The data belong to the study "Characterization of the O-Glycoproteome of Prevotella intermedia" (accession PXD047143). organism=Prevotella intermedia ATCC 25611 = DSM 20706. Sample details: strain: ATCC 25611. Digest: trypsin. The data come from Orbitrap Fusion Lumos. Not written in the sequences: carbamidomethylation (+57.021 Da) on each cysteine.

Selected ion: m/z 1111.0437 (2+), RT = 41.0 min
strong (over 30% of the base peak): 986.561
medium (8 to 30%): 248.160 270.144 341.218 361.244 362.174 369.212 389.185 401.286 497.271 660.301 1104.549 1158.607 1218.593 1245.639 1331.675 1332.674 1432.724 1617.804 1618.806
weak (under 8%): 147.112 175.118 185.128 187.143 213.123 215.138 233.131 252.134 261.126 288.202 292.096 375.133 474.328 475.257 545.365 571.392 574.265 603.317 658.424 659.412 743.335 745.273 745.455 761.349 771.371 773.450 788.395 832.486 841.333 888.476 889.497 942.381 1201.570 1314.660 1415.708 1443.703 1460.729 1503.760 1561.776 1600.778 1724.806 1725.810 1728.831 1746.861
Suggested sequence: (+42.01)-VSGVQM(+15.99)TQSSGDPGSSSGILIR
Reliability: 0.80
Next best: something unlisted [0.20]
Peak identities: y(1) = 175.12, y(2) = 288.20, y(3) = 401.29, y(5) = 571.39, y(6) = 658.42, b(6) = 660.30, b(7)-H2O = 743.34, y(7) = 745.46, b(7) = 761.35, y(8) = 832.49, y(10) = 986.56, y(12) = 1158.61, y(13) = 1245.64, y(14)-H2O = 1314.66, y(14) = 1332.67, y(15)-NH3 = 1443.70, y(15) = 1460.73, y(16) = 1561.78